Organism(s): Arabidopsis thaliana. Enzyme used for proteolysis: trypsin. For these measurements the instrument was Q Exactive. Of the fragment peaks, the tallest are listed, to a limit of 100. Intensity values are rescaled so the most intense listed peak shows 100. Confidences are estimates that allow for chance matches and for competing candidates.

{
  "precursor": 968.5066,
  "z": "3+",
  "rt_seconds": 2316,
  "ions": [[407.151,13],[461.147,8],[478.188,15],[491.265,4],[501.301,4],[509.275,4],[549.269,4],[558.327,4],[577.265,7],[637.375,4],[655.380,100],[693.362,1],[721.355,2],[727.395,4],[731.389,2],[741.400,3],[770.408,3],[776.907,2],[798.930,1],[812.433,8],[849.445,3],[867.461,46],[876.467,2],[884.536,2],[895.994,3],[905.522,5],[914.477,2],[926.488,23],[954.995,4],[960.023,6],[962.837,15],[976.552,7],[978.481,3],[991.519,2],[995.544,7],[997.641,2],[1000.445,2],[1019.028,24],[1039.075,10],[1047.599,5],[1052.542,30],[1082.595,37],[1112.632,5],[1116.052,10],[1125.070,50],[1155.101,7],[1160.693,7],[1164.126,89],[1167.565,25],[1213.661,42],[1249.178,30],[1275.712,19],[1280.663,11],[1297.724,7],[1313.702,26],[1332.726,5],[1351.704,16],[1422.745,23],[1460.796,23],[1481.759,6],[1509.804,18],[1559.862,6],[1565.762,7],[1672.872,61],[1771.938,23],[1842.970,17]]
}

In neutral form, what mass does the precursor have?
In daltons, 2902.498, from (m/z − 1.00728) × 3.

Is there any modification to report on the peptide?
No, there is none to report.

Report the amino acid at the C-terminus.
K, that is, lysine.

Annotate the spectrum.
501.301 -> y5, 509.275 -> int PGGPTV, 549.269 -> a5, 558.327 -> y6, 577.265 -> b5, 637.375 -> y7-H2O, 655.380 -> y7, 741.400 -> b13^2+, 770.408 -> y8, 776.907 -> b14^2+, 812.433 -> b15^2+, 849.445 -> y9-H2O, 867.461 -> y9, 895.994 -> y18^2+, 926.488 -> b17^2+, 954.995 -> b18^2+, 962.837 -> p-NH3^3+, 978.481 -> y10-NH3, 1019.028 -> b19^2+, 1039.075 -> y21^2+, 1052.542 -> y11, 1082.595 -> y22^2+, 1116.052 -> b21-H2O^2+, 1125.070 -> b21^2+, 1164.126 -> y23^2+, 1167.565 -> y12, 1213.661 -> y24^2+, 1249.178 -> y25^2+, 1280.663 -> y13, 1313.702 -> y26^2+, 1351.704 -> y14, 1422.745 -> y15

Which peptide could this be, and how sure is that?
YNEAVYSSAKRLVAAIDGQPDPGGPTVK
ID confidence: near certain, 99%
Runners-up: n/a

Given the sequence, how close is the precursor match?
The calculated m/z equals 968.5014; accordingly, the error equals +5.3 ppm.

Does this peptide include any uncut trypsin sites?
The chain stayed uncut after K10 and R11, which makes 2.